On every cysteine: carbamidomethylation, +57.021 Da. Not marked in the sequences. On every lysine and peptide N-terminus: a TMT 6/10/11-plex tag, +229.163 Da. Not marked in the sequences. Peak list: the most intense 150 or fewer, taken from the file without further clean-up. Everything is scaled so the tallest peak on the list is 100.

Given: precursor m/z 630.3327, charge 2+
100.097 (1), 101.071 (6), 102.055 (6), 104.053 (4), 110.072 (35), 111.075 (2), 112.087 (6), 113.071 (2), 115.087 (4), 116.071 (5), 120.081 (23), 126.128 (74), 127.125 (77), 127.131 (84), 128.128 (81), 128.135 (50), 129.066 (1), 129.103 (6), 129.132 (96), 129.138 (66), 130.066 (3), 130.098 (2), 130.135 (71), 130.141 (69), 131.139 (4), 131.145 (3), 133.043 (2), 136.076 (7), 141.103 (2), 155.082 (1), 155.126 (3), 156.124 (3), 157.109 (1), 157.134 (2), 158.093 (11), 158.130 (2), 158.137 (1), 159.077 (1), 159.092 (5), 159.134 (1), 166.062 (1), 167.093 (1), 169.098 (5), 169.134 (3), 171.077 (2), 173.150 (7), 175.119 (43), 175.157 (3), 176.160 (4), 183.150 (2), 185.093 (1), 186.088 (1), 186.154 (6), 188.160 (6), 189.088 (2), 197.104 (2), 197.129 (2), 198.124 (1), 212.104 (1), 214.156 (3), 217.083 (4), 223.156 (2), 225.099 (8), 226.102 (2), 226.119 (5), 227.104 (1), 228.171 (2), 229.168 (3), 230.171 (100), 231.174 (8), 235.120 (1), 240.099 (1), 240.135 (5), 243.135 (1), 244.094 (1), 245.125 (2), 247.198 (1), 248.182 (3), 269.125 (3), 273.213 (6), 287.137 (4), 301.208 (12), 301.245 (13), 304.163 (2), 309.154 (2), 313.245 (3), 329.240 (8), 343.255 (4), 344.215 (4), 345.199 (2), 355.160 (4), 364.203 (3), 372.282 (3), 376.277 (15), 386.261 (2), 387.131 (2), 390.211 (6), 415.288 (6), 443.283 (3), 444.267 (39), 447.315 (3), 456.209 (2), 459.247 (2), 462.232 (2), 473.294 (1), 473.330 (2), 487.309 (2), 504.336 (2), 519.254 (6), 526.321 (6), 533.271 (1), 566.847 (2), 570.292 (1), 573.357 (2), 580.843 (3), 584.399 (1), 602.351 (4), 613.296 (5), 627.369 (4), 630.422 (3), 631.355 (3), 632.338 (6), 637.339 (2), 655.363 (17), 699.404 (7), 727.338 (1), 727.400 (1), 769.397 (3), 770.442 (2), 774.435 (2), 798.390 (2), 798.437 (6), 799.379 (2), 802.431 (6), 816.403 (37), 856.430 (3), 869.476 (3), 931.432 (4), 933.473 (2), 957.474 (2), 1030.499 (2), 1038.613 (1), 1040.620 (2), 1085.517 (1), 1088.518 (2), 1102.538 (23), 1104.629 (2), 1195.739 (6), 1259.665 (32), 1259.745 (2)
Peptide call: VDWPAASER
Posterior probability: 0.99
Next best: -
Modifications: only the fixed ones
Molecular formula: C53[13C]4H87N14[15N]O17
Calculated monoisotopic mass: 1258.6509 Da
Mass error: -0.0 ppm
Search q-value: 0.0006
From protein: DALR anticodon-binding domain-containing protein 3 (DALRD3, Q5D0E6)
Protein positions: 177-185
Taxon: Homo sapiens
Observed mass: 1258.651 Da
Annotated peaks: 102.055 -> Imm-E, 112.087 -> Imm-R-NH3, 126.128 -> reporter ion, 127.125 -> reporter ion, 127.131 -> reporter ion, 128.128 -> reporter ion, 128.135 -> reporter ion, 129.132 -> reporter ion, 129.138 -> reporter ion, 130.135 -> reporter ion, 130.141 -> reporter ion, 131.139 -> reporter ion, 131.145 -> reporter ion, 157.109 -> y1-H2O, 158.093 -> y1-NH3, 159.092 -> Imm-W, 175.119 -> y1, 230.171 -> intact tag, 231.174 -> intact tag iso1, 240.135 -> int PAA, 287.137 -> y2-NH3, 301.245 -> a1, 304.163 -> y2, 329.240 -> b1, 444.267 -> b2, 456.209 -> int PAASE, 462.232 -> y4, 533.271 -> y5, 602.351 -> a3, 613.296 -> y6-NH3, 699.404 -> a4, 727.400 -> b4, 770.442 -> a5, 798.390 -> y7-H2O, 798.437 -> b5, 799.379 -> y7-NH3, 816.403 -> y7, 869.476 -> b6, 931.432 -> y8, 1259.665 -> p

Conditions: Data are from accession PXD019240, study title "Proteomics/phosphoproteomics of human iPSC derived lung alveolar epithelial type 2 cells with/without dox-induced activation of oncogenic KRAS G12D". The sample analysed here came from Homo sapiens. The sample: strain: iPSC line with NKX2-1 GFP and SFTPC tdTomato reporters; material: iPSC-derived alveolar epithelial type 2 cells; genotype: doxycycline-inducible KRAS G12D in AAVS1; extract: whole proteome; tmt mix: doxycycline vs vehicle. Enzymatic digestion was performed using trypsin. Mass spectrometer: Q Exactive HF-X. The software merged each recognised isotope cluster into one peak at charge 1.